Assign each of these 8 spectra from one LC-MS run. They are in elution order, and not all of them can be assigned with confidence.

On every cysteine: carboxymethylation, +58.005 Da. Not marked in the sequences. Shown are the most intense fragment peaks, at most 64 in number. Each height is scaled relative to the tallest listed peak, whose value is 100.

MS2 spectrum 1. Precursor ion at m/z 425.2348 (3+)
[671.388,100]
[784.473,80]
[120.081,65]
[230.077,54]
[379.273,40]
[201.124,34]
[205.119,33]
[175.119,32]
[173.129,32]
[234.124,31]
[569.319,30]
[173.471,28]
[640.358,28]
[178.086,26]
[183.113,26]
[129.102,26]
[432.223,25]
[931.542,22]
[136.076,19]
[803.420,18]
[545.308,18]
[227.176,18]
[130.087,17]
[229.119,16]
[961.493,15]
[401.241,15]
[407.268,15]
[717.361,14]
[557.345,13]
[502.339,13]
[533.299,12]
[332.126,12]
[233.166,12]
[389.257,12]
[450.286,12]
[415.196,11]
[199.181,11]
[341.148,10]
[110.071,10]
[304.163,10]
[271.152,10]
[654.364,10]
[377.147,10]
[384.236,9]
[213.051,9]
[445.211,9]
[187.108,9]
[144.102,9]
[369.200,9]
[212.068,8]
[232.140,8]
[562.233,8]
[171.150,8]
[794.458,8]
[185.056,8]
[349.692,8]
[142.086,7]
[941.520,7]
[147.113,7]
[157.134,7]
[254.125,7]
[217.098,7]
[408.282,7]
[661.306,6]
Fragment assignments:
| m/z | ion |
|---|---|
| 175.119 | y1+ |
| 304.163 | y2+ |
| 432.223 | y3+ |
| 545.308 | y4+ |
| 717.361 | y6+ |
| 389.257 | b3+ |
| 557.345 | b5+ |
| 415.196 | y3-NH3+ |
| 120.081 | imm. F |
Suggested sequence: FKLPAGDLQER
Posterior probability: 0.99
Share of listed intensity explained: 17%; Backbone bonds with an ion: 6 of 10; Protein's organism: Homo sapiens; Residues the ladder does not order: F1-L3, P4-A5, G6-D7
Looks chimeric with: LSLGTYASLHGR/3 at m/z 425.57, with b2+ 201.124, y2+ 232.140, y3+ 369.200, y5+ 569.319, y6+ 640.358, y7+ 803.420, y9+ 961.493

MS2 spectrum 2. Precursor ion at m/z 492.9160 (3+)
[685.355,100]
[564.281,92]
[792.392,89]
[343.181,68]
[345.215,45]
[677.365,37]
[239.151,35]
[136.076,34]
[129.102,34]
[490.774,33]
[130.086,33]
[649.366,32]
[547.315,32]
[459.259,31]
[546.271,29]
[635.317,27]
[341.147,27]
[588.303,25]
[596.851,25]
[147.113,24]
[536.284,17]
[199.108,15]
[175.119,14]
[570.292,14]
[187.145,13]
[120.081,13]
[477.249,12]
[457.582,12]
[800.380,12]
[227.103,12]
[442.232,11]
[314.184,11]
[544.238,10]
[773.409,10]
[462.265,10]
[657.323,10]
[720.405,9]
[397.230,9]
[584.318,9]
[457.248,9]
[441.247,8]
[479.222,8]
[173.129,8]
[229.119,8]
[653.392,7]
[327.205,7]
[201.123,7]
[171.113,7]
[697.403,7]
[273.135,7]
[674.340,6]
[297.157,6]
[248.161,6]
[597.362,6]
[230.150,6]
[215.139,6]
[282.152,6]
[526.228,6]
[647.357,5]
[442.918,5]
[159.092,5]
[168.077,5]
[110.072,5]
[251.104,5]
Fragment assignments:
| m/z | ion |
|---|---|
| 175.119 | y1+ |
| 685.355 | y6+ |
| 343.181 | y6++ |
| 800.380 | y7+ |
| 457.248 | y8++ |
| 215.139 | b2+ |
| 564.281 | b5+ |
| 677.365 | b6+ |
| 792.392 | b7+ |
| 187.145 | a2+ |
| 341.147 | internal-PQD |
Suggested sequence: TITTM[Oxidation]IDGPQDLR
Posterior probability: 0.65

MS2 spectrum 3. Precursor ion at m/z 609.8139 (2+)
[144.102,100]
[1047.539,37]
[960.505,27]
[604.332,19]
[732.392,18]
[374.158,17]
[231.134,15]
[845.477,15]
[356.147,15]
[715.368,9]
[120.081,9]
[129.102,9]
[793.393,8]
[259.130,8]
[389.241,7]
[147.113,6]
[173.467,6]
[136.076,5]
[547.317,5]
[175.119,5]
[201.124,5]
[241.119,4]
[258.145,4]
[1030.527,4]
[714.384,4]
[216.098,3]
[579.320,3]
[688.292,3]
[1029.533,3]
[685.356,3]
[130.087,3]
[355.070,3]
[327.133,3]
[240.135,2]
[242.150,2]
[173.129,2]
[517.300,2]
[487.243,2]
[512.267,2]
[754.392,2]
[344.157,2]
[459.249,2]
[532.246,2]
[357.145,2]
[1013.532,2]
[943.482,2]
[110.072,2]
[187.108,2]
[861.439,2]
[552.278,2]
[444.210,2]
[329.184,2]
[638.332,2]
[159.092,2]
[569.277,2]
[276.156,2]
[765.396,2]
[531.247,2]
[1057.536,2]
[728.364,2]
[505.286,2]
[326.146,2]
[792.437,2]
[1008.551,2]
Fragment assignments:
| m/z | ion |
|---|---|
| 147.113 | y1+ |
| 276.156 | y2+ |
| 389.241 | y3+ |
| 242.150 | b2+ |
| 329.184 | b3+ |
| 715.368 | b7+ |
| 943.482 | b9+ |
| 129.102 | y1-H2O+ |
| 130.087 | y1-NH3+ |
| 258.145 | y2-H2O+ |
| 259.130 | y2-NH3+ |
| 487.243 | y4-NH3+ |
Suggested sequence: QLSSELGDLEK
Posterior probability: 0.90
Share of listed intensity explained: 13%; Backbone bonds with an ion: 6 of 10; Protein's organism: Homo sapiens; Residues the ladder does not order: Q1-L2, S4-G7

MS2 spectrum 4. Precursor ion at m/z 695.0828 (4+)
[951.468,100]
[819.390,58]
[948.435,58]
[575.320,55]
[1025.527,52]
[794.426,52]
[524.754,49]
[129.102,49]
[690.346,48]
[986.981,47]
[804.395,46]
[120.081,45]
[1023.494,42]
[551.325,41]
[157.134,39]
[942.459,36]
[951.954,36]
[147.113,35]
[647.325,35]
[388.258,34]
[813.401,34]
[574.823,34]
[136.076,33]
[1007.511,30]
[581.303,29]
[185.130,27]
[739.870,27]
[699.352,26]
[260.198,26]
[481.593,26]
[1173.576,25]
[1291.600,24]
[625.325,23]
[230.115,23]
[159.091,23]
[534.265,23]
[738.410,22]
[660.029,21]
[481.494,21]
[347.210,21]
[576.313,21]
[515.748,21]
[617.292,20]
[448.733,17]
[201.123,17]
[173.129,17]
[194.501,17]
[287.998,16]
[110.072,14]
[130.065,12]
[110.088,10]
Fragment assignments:
| m/z | ion |
|---|---|
| 147.113 | y1+ |
| 260.198 | y2+ |
| 388.258 | y4+ |
| 551.325 | y5+ |
| 794.426 | y7+ |
| 1023.494 | y9+ |
| 647.325 | b11++ |
| 804.395 | b14++ |
| 129.102 | y1-H2O+ |
| 948.435 | b8-NH3+ |
| 524.754 | b9-H2O++ |
| 581.303 | b10-H2O++ |
| 110.072 | imm. H |
| 120.081 | imm. F |
| 136.076 | imm. Y |
| 159.091 | imm. W |
Suggested sequence: NNHHLFTTTINLNSM[Oxidation]NDGWYGALK
Posterior probability: 0.90
Share of listed intensity explained: 37%; Backbone bonds with an ion: 8 of 23; Protein's organism: Homo sapiens; Residues the ladder does not order: N1-N11, L12-S14, N16-D17, G18-W19, G21-A22

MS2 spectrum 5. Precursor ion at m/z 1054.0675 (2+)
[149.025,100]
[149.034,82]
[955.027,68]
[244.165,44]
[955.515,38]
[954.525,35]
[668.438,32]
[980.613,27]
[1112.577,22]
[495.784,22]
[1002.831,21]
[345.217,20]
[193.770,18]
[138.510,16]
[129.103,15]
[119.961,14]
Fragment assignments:
| m/z | ion |
|---|---|
| 244.165 | y2+ |
| 345.217 | y3+ |
| 668.438 | y6+ |
| 980.613 | y9+ |
| 954.525 | y18++ |
| 129.103 | y1-H2O+ |
| 955.027 | y18++ isotope |
Suggested sequence: AQPGVSETEEVALQPLLTPK
Posterior probability: 0.90
Share of listed intensity explained: 42%; Backbone bonds with an ion: 5 of 19; Protein's organism: Homo sapiens; Residues the ladder does not order: A1-Q2, P3-V11, A12-Q14, P15-L17, P19-K20

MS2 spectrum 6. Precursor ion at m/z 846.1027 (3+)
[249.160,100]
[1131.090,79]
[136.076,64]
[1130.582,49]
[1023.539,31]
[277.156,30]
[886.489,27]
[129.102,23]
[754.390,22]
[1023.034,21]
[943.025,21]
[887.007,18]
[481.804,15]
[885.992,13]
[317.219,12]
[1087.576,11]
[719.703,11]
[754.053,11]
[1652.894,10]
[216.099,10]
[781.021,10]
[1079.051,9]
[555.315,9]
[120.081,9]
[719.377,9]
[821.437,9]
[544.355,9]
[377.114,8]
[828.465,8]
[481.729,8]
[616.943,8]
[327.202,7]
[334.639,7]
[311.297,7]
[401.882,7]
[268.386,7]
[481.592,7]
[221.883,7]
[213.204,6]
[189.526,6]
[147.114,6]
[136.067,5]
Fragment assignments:
| m/z | ion |
|---|---|
| 147.114 | y1+ |
| 317.219 | y3+ |
| 544.355 | y5+ |
| 828.465 | y14++ |
| 885.992 | y15++ |
| 1023.034 | y17++ |
| 1130.582 | y19++ |
| 754.053 | y19+++ |
| 277.156 | b2+ |
| 129.102 | y1-H2O+ |
| 249.160 | a2+ |
| 216.099 | internal-SQ |
| 377.114 | internal-SQC |
| 136.076 | imm. Y |
| 754.390 | y19+++ isotope |
| 886.489 | y15++ isotope |
| 1023.539 | y17++ isotope |
| 1131.090 | y19++ isotope |
Suggested sequence: YISQCIDEIKQELKQDNIAVK
Posterior probability: 0.90
Share of listed intensity explained: 70%; Backbone bonds with an ion: 7 of 20; Protein's organism: Homo sapiens; Residues the ladder does not order: Y1-I2, S3-Q4, C5-I6, E8-D16, N17-I18, A19-V20

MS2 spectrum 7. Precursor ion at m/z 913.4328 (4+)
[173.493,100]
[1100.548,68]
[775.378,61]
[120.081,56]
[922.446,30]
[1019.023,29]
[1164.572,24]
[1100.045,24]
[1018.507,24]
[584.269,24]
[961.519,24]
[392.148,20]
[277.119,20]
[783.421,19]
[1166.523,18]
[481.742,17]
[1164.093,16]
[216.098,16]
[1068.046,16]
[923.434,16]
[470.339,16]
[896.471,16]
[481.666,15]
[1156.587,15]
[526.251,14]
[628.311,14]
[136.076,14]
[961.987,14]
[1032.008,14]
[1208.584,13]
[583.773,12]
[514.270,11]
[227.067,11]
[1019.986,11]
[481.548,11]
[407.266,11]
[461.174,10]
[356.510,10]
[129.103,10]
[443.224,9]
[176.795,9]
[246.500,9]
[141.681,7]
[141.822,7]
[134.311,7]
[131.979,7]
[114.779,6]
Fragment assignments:
| m/z | ion |
|---|---|
| 470.339 | y4+ |
| 896.471 | y15++ |
| 1018.507 | y17++ |
| 1100.045 | y18++ |
| 1164.093 | y19++ |
| 443.224 | b4+ |
| 514.270 | b5+ |
| 628.311 | b7+ |
| 775.378 | b8+ |
| 922.446 | b9+ |
| 526.251 | b10++ |
| 1166.523 | b11+ |
| 583.773 | b11++ |
| 129.103 | y1-H2O+ |
| 1068.046 | y18-CH4SO++ |
| 392.148 | internal-FED |
| 120.081 | imm. F |
| 136.076 | imm. Y |
Suggested sequence: KGQEAGGFFEDASQYDENLSFQDM[Oxidation]NLSRPLLK
Posterior probability: 0.90
Share of listed intensity explained: 41%; Backbone bonds with an ion: 12 of 31; Protein's organism: Homo sapiens; Residues the ladder does not order: K1-E4, A12-S13, D16-E17, N18-R28, P29-K32

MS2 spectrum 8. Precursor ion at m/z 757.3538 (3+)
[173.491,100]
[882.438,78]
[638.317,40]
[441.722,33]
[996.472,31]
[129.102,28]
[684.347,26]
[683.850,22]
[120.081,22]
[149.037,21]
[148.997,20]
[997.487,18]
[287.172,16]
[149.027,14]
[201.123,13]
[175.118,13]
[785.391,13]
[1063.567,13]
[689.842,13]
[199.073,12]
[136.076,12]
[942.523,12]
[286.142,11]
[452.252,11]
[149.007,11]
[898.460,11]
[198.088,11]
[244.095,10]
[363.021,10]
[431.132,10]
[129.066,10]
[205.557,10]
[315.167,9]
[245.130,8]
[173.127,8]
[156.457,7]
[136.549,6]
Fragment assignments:
| m/z | ion |
|---|---|
| 452.252 | y4+ |
| 638.317 | y6+ |
| 785.391 | y7+ |
| 882.438 | y8+ |
| 441.722 | y8++ |
| 315.167 | b4+ |
| 129.102 | y1-H2O+ |
| 198.088 | b3-H2O+ |
| 287.172 | a4+ |
| 120.081 | imm. F |
Suggested sequence: GTGVSEDGELSIENPFGETFGK
Posterior probability: 0.90
Share of listed intensity explained: 36%; Backbone bonds with an ion: 5 of 21; Protein's organism: Homo sapiens; Residues the ladder does not order: G1-V4, S5-N14, G17-E18, T19-K22

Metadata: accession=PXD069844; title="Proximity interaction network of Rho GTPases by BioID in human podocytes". The sample comes from Homo sapiens. BioID proximity labelling in immortalized human podocytes with BirA-tagged RhoA, Rac1 and Cdc42 baits. Baits cover wild-type, nucleotide-free and constitutively active forms to map interactors of each nucleotide state. Recorded for this sample: material: immortalized podocytes, streptavidin pulldown; treatment: BioID bait Cdc42; genotype: wild type. The protein sample was treated with trypsin for digestion. The instrument was Orbitrap Fusion.